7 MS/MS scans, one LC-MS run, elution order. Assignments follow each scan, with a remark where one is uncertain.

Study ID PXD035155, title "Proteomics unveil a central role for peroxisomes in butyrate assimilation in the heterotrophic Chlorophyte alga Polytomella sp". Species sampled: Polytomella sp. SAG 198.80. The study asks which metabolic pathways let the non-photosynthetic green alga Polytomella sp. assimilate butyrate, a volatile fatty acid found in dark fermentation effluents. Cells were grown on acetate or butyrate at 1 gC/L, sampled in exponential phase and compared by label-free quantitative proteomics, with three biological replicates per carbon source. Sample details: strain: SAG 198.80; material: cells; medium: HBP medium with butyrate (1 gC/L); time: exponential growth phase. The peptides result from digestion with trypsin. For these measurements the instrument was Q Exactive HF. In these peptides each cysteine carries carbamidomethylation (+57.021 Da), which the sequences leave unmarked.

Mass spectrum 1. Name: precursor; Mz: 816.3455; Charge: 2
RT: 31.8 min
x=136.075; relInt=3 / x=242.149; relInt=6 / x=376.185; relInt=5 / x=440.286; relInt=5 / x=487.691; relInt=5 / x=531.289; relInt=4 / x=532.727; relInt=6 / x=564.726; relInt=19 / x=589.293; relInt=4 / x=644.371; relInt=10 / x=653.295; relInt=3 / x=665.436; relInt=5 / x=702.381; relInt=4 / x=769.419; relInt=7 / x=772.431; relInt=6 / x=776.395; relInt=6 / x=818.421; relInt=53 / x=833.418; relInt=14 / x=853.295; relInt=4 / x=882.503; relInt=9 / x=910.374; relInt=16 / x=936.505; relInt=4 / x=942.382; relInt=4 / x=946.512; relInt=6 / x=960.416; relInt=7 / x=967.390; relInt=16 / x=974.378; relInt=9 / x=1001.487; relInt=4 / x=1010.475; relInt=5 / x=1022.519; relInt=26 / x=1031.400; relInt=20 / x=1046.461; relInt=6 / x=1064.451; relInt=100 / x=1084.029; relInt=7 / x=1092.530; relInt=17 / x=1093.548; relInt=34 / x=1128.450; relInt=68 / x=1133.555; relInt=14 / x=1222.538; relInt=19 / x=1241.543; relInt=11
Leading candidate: GALFDPGPCMYM(ox)EK
Chance of being right: 0.65
Other candidates: GALFDPGPCM(ox)YMEK - 0.25
Precursor neutral mass: 1630.676 Da
Explained peaks (first sequence):
x=136.075; relInt=3; assignment=Imm-Y / x=242.149; relInt=6; assignment=b3+ / x=376.185; relInt=5; assignment=int(LFD) / x=440.286; relInt=5; assignment=? / x=487.691; relInt=5; assignment=y7++ / x=531.289; relInt=4; assignment=? / x=532.727; relInt=6; assignment=y9-CH4SO++ / x=564.726; relInt=19; assignment=y9++ / x=589.293; relInt=4; assignment=? / x=644.371; relInt=10; assignment=? / x=653.295; relInt=3; assignment=y5-CH4SO+ / x=665.436; relInt=5; assignment=? / x=702.381; relInt=4; assignment=? / x=769.419; relInt=7; assignment=? / x=772.431; relInt=6; assignment=? / x=776.395; relInt=6; assignment=? / x=818.421; relInt=53; assignment=? / x=833.418; relInt=14; assignment=? / x=853.295; relInt=4; assignment=? / x=882.503; relInt=9; assignment=? / x=910.374; relInt=16; assignment=y7-CH4SO+ / x=936.505; relInt=4; assignment=? / x=942.382; relInt=4; assignment=? / x=946.512; relInt=6; assignment=? / x=960.416; relInt=7; assignment=? / x=967.390; relInt=16; assignment=? / x=974.378; relInt=9; assignment=y7+ / x=1001.487; relInt=4; assignment=? / x=1010.475; relInt=5; assignment=? / x=1022.519; relInt=26; assignment=? / x=1031.400; relInt=20; assignment=y8+ / x=1046.461; relInt=6; assignment=? / x=1064.451; relInt=100; assignment=y9-CH4SO+ / x=1084.029; relInt=7; assignment=? / x=1092.530; relInt=17; assignment=? / x=1093.548; relInt=34; assignment=? / x=1128.450; relInt=68; assignment=y9+ / x=1133.555; relInt=14; assignment=? / x=1222.538; relInt=19; assignment=? / x=1241.543; relInt=11; assignment=?

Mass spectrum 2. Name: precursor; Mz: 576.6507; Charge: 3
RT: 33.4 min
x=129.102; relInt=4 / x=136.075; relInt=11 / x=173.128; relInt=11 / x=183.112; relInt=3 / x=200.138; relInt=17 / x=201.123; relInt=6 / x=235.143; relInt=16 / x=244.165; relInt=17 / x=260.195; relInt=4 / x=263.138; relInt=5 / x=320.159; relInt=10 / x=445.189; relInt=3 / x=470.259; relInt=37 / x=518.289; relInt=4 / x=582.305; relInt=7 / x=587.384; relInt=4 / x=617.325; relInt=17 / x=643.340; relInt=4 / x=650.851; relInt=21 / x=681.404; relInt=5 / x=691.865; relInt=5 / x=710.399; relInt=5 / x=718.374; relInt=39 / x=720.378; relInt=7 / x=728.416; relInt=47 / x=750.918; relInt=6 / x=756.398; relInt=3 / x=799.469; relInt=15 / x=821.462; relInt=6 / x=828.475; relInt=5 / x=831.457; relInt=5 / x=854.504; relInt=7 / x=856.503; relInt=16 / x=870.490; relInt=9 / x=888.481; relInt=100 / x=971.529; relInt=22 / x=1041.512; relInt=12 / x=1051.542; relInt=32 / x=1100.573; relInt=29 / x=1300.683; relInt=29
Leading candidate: NISISLEDKPLEEIK
Chance of being right: 0.99
Modified residues: none; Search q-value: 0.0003; Precursor neutral mass: 1726.930 Da
Explained peaks:
x=129.102; relInt=4; assignment=y1-H2O+ / x=136.075; relInt=11; assignment=? / x=173.128; relInt=11; assignment=? / x=183.112; relInt=3; assignment=? / x=200.138; relInt=17; assignment=a2+ / x=201.123; relInt=6; assignment=? / x=235.143; relInt=16; assignment=? / x=244.165; relInt=17; assignment=? / x=260.195; relInt=4; assignment=y2+ / x=263.138; relInt=5; assignment=? / x=320.159; relInt=10; assignment=? / x=445.189; relInt=3; assignment=int(SLED) / x=470.259; relInt=37; assignment=? / x=518.289; relInt=4; assignment=y4+ / x=582.305; relInt=7; assignment=int(PLEEI) / x=587.384; relInt=4; assignment=? / x=617.325; relInt=17; assignment=? / x=643.340; relInt=4; assignment=? / x=650.851; relInt=21; assignment=y11++ / x=681.404; relInt=5; assignment=? / x=691.865; relInt=5; assignment=? / x=710.399; relInt=5; assignment=y6-H2O+ / x=718.374; relInt=39; assignment=? / x=720.378; relInt=7; assignment=? / x=728.416; relInt=47; assignment=y6+ / x=750.918; relInt=6; assignment=y13++ / x=756.398; relInt=3; assignment=? / x=799.469; relInt=15; assignment=? / x=821.462; relInt=6; assignment=? / x=828.475; relInt=5; assignment=? / x=831.457; relInt=5; assignment=? / x=854.504; relInt=7; assignment=? / x=856.503; relInt=16; assignment=y7+ / x=870.490; relInt=9; assignment=? / x=888.481; relInt=100; assignment=? / x=971.529; relInt=22; assignment=y8+ / x=1041.512; relInt=12; assignment=? / x=1051.542; relInt=32; assignment=? / x=1100.573; relInt=29; assignment=y9+ / x=1300.683; relInt=29; assignment=y11+
Probably co-isolated: VYGITFPEPK, charge 2, m/z 575.81; its peaks: y2+ 244.165, b2+ 263.138, b3+ 320.159, y4+ 470.259, y5+ 617.325, y6+ 718.374, y7+ 831.457, y8+ 888.481, y9+ 1051.542

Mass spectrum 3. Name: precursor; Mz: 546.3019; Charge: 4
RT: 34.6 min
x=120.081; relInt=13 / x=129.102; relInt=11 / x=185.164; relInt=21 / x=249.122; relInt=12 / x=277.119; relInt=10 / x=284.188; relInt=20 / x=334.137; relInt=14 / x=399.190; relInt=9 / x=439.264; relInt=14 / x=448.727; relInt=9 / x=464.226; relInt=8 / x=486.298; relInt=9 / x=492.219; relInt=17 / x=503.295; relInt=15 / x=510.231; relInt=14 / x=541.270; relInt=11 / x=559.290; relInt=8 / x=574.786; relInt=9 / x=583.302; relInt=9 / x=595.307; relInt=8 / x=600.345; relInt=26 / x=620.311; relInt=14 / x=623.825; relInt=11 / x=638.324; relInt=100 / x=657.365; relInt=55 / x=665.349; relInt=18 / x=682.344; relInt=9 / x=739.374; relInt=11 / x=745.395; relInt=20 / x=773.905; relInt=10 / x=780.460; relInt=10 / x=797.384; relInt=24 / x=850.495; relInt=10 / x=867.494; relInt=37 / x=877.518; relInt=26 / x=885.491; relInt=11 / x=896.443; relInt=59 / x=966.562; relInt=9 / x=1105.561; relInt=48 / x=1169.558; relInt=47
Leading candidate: VIFEGILLKPSM(ox)VTPGAEHK
Chance of being right: 0.90
Modified residues: oxidation on M12; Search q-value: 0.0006; Precursor neutral mass: 2181.178 Da
Explained peaks:
x=120.081; relInt=13; assignment=Imm-F / x=129.102; relInt=11; assignment=y1-H2O+ / x=185.164; relInt=21; assignment=a2+ / x=249.122; relInt=12; assignment=? / x=277.119; relInt=10; assignment=? / x=284.188; relInt=20; assignment=? / x=334.137; relInt=14; assignment=int(FEG) / x=399.190; relInt=9; assignment=? / x=439.264; relInt=14; assignment=? / x=448.727; relInt=9; assignment=? / x=464.226; relInt=8; assignment=? / x=486.298; relInt=9; assignment=? / x=492.219; relInt=17; assignment=int(PGAEH) / x=503.295; relInt=15; assignment=? / x=510.231; relInt=14; assignment=? / x=541.270; relInt=11; assignment=y5+ / x=559.290; relInt=8; assignment=? / x=574.786; relInt=9; assignment=? / x=583.302; relInt=9; assignment=? / x=595.307; relInt=8; assignment=? / x=600.345; relInt=26; assignment=? / x=620.311; relInt=14; assignment=y6-H2O+ / x=623.825; relInt=11; assignment=? / x=638.324; relInt=100; assignment=y6+ / x=657.365; relInt=55; assignment=? / x=665.349; relInt=18; assignment=? / x=682.344; relInt=9; assignment=? / x=739.374; relInt=11; assignment=y7+ / x=745.395; relInt=20; assignment=? / x=773.905; relInt=10; assignment=? / x=780.460; relInt=10; assignment=? / x=797.384; relInt=24; assignment=? / x=850.495; relInt=10; assignment=? / x=867.494; relInt=37; assignment=? / x=877.518; relInt=26; assignment=? / x=885.491; relInt=11; assignment=b17++ / x=896.443; relInt=59; assignment=? / x=966.562; relInt=9; assignment=? / x=1105.561; relInt=48; assignment=y11-CH4SO+ / x=1169.558; relInt=47; assignment=y11+

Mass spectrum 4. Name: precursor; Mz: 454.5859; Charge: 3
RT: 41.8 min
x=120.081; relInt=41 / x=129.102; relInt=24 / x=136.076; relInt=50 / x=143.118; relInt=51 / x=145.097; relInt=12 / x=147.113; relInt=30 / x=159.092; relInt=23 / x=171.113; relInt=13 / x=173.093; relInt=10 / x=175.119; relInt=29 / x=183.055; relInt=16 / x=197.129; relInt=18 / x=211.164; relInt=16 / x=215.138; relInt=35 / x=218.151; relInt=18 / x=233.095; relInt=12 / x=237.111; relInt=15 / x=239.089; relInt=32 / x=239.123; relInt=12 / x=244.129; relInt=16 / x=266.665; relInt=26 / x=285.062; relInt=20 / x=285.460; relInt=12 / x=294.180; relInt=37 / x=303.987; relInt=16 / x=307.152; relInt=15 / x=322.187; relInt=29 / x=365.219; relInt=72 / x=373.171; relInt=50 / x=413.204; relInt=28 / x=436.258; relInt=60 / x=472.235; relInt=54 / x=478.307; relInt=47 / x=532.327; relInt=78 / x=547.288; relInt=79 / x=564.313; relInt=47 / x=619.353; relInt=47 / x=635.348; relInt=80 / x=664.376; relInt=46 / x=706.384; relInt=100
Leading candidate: TAAEVLAAAQAFAK
Chance of being right: 0.99
Modified residues: none; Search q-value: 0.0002; Precursor neutral mass: 1360.736 Da
Explained peaks:
x=120.081; relInt=41; assignment=Imm-F / x=129.102; relInt=24; assignment=y1-H2O+ / x=136.076; relInt=50; assignment=? / x=143.118; relInt=51; assignment=? / x=145.097; relInt=12; assignment=a2+ / x=147.113; relInt=30; assignment=y1+ / x=159.092; relInt=23; assignment=? / x=171.113; relInt=13; assignment=? / x=173.093; relInt=10; assignment=b2+ / x=175.119; relInt=29; assignment=? / x=183.055; relInt=16; assignment=? / x=197.129; relInt=18; assignment=? / x=211.164; relInt=16; assignment=? / x=215.138; relInt=35; assignment=? / x=218.151; relInt=18; assignment=y2+ / x=233.095; relInt=12; assignment=? / x=237.111; relInt=15; assignment=? / x=239.089; relInt=32; assignment=? / x=239.123; relInt=12; assignment=? / x=244.129; relInt=16; assignment=b3+ / x=266.665; relInt=26; assignment=? / x=285.062; relInt=20; assignment=? / x=285.460; relInt=12; assignment=? / x=294.180; relInt=37; assignment=? / x=303.987; relInt=16; assignment=? / x=307.152; relInt=15; assignment=? / x=322.187; relInt=29; assignment=? / x=365.219; relInt=72; assignment=y3+ / x=373.171; relInt=50; assignment=b4+ / x=413.204; relInt=28; assignment=? / x=436.258; relInt=60; assignment=y4+ / x=472.235; relInt=54; assignment=b5+ / x=478.307; relInt=47; assignment=? / x=532.327; relInt=78; assignment=? / x=547.288; relInt=79; assignment=y5-NH3+ / x=564.313; relInt=47; assignment=y5+ / x=619.353; relInt=47; assignment=? / x=635.348; relInt=80; assignment=y6+ / x=664.376; relInt=46; assignment=? / x=706.384; relInt=100; assignment=y7+

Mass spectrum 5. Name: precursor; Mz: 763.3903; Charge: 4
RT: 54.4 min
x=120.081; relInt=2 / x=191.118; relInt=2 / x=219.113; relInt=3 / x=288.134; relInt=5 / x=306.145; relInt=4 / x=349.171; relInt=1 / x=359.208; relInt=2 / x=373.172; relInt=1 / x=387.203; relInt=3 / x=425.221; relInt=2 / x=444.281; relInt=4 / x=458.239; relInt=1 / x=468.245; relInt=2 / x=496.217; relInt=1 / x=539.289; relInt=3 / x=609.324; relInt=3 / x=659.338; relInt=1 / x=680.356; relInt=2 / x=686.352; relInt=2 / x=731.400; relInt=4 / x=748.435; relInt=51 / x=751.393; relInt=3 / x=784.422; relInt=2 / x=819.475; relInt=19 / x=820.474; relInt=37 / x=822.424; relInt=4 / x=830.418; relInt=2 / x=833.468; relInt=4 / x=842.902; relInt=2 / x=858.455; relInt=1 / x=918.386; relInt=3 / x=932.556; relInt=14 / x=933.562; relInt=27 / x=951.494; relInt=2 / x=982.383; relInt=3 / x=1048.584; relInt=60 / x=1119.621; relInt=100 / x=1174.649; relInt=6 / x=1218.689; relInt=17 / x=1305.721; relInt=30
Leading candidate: KDM(ox)TDM(ox)LDFAALHNIKPMIELFPLSK
Chance of being right: 0.60
Precursor neutral mass: 3049.532 Da
Explained peaks:
x=120.081; relInt=2; assignment=Imm-F / x=191.118; relInt=2; assignment=? / x=219.113; relInt=3; assignment=? / x=288.134; relInt=5; assignment=? / x=306.145; relInt=4; assignment=? / x=349.171; relInt=1; assignment=? / x=359.208; relInt=2; assignment=? / x=373.172; relInt=1; assignment=? / x=387.203; relInt=3; assignment=? / x=425.221; relInt=2; assignment=? / x=444.281; relInt=4; assignment=y4+ / x=458.239; relInt=1; assignment=? / x=468.245; relInt=2; assignment=? / x=496.217; relInt=1; assignment=? / x=539.289; relInt=3; assignment=? / x=609.324; relInt=3; assignment=? / x=659.338; relInt=1; assignment=? / x=680.356; relInt=2; assignment=? / x=686.352; relInt=2; assignment=? / x=731.400; relInt=4; assignment=? / x=748.435; relInt=51; assignment=? / x=751.393; relInt=3; assignment=? / x=784.422; relInt=2; assignment=? / x=819.475; relInt=19; assignment=? / x=820.474; relInt=37; assignment=? / x=822.424; relInt=4; assignment=? / x=830.418; relInt=2; assignment=? / x=833.468; relInt=4; assignment=y7+ / x=842.902; relInt=2; assignment=? / x=858.455; relInt=1; assignment=? / x=918.386; relInt=3; assignment=b8-CH4SO+ / x=932.556; relInt=14; assignment=? / x=933.562; relInt=27; assignment=? / x=951.494; relInt=2; assignment=? / x=982.383; relInt=3; assignment=b8+ / x=1048.584; relInt=60; assignment=? / x=1119.621; relInt=100; assignment=? / x=1174.649; relInt=6; assignment=y10+ / x=1218.689; relInt=17; assignment=? / x=1305.721; relInt=30; assignment=?
Probably co-isolated: FASVADLAPLLYSR, charge 2, m/z 761.92; its peaks: b2+ 219.113, b3+ 306.145, y6+ 748.435, y7+ 819.475, y8+ 932.556

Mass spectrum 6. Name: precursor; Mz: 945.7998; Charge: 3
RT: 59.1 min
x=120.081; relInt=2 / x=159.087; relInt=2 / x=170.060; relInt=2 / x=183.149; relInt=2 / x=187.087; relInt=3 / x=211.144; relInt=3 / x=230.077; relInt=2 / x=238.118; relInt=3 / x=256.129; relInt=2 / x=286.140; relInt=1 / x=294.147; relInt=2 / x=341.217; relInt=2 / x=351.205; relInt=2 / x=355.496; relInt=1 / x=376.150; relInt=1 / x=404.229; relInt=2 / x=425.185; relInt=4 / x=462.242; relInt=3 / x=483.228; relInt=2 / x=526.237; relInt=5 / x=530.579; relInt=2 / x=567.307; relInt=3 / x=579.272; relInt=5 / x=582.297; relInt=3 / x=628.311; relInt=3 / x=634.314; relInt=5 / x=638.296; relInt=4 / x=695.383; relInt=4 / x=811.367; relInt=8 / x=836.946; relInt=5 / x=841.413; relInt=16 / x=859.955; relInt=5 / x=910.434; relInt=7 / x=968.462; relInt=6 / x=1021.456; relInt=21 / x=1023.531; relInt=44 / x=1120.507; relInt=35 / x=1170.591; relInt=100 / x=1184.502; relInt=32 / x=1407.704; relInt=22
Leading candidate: DNVPFHTVIFPASLIGTGEQWTMM(ox)K
Chance of being right: 0.85
Other candidates: DNVPFHTVIFPASLIGTGEQWTM(ox)MK - 0.05
Modified residues: oxidation on M24; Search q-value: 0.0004; Precursor neutral mass: 2834.378 Da
Explained peaks (first sequence):
x=120.081; relInt=2; assignment=Imm-F / x=159.087; relInt=2; assignment=? / x=170.060; relInt=2; assignment=? / x=183.149; relInt=2; assignment=? / x=187.087; relInt=3; assignment=? / x=211.144; relInt=3; assignment=? / x=230.077; relInt=2; assignment=b2+ / x=238.118; relInt=3; assignment=int(PAS-H2O) / x=256.129; relInt=2; assignment=int(PAS) / x=286.140; relInt=1; assignment=? / x=294.147; relInt=2; assignment=y2+ / x=341.217; relInt=2; assignment=? / x=351.205; relInt=2; assignment=? / x=355.496; relInt=1; assignment=? / x=376.150; relInt=1; assignment=? / x=404.229; relInt=2; assignment=? / x=425.185; relInt=4; assignment=y3+ / x=462.242; relInt=3; assignment=? / x=483.228; relInt=2; assignment=? / x=526.237; relInt=5; assignment=y4+ / x=530.579; relInt=2; assignment=? / x=567.307; relInt=3; assignment=? / x=579.272; relInt=5; assignment=? / x=582.297; relInt=3; assignment=? / x=628.311; relInt=3; assignment=? / x=634.314; relInt=5; assignment=? / x=638.296; relInt=4; assignment=? / x=695.383; relInt=4; assignment=int(PFHTVI) / x=811.367; relInt=8; assignment=b7+ / x=836.946; relInt=5; assignment=? / x=841.413; relInt=16; assignment=? / x=859.955; relInt=5; assignment=? / x=910.434; relInt=7; assignment=b8+ / x=968.462; relInt=6; assignment=? / x=1021.456; relInt=21; assignment=? / x=1023.531; relInt=44; assignment=b9+ / x=1120.507; relInt=35; assignment=y10-CH4SO+ / x=1170.591; relInt=100; assignment=b10+ / x=1184.502; relInt=32; assignment=y10+ / x=1407.704; relInt=22; assignment=b13-H2O+

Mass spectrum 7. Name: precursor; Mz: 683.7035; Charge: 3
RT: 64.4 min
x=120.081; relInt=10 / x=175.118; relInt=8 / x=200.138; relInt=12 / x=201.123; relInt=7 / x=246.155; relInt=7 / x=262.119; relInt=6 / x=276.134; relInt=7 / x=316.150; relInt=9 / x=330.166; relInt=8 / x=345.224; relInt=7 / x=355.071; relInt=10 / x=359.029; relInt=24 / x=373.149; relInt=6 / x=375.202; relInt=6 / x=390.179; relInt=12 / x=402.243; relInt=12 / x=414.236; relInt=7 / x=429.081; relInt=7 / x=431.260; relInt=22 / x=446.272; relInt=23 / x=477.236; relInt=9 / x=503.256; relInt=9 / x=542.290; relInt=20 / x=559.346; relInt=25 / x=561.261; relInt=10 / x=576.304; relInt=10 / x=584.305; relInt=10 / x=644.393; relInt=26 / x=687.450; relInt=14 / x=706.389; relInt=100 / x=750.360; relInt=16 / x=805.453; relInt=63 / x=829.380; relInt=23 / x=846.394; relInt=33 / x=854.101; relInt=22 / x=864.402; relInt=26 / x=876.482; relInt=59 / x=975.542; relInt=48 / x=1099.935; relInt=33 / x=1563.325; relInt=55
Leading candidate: VTDLFNSSPIVAVFQNIGK
Chance of being right: 0.90
Modified residues: none; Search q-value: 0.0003; Precursor neutral mass: 2048.089 Da
Explained peaks:
x=120.081; relInt=10; assignment=Imm-F / x=175.118; relInt=8; assignment=? / x=200.138; relInt=12; assignment=? / x=201.123; relInt=7; assignment=b2+ / x=246.155; relInt=7; assignment=? / x=262.119; relInt=6; assignment=int(FN) / x=276.134; relInt=7; assignment=int(FQ) / x=316.150; relInt=9; assignment=b3+ / x=330.166; relInt=8; assignment=int(TDL) / x=345.224; relInt=7; assignment=? / x=355.071; relInt=10; assignment=? / x=359.029; relInt=24; assignment=? / x=373.149; relInt=6; assignment=? / x=375.202; relInt=6; assignment=int(LFN) / x=390.179; relInt=12; assignment=int(FQN) / x=402.243; relInt=12; assignment=? / x=414.236; relInt=7; assignment=y4-NH3+ / x=429.081; relInt=7; assignment=? / x=431.260; relInt=22; assignment=y4+ / x=446.272; relInt=23; assignment=? / x=477.236; relInt=9; assignment=int(TDLF) / x=503.256; relInt=9; assignment=? / x=542.290; relInt=20; assignment=y5-NH3+ / x=559.346; relInt=25; assignment=? / x=561.261; relInt=10; assignment=? / x=576.304; relInt=10; assignment=b5+ / x=584.305; relInt=10; assignment=? / x=644.393; relInt=26; assignment=? / x=687.450; relInt=14; assignment=? / x=706.389; relInt=100; assignment=y6+ / x=750.360; relInt=16; assignment=? / x=805.453; relInt=63; assignment=y7+ / x=829.380; relInt=23; assignment=? / x=846.394; relInt=33; assignment=b8-H2O+ / x=854.101; relInt=22; assignment=? / x=864.402; relInt=26; assignment=b8+ / x=876.482; relInt=59; assignment=y8+ / x=975.542; relInt=48; assignment=? / x=1099.935; relInt=33; assignment=? / x=1563.325; relInt=55; assignment=?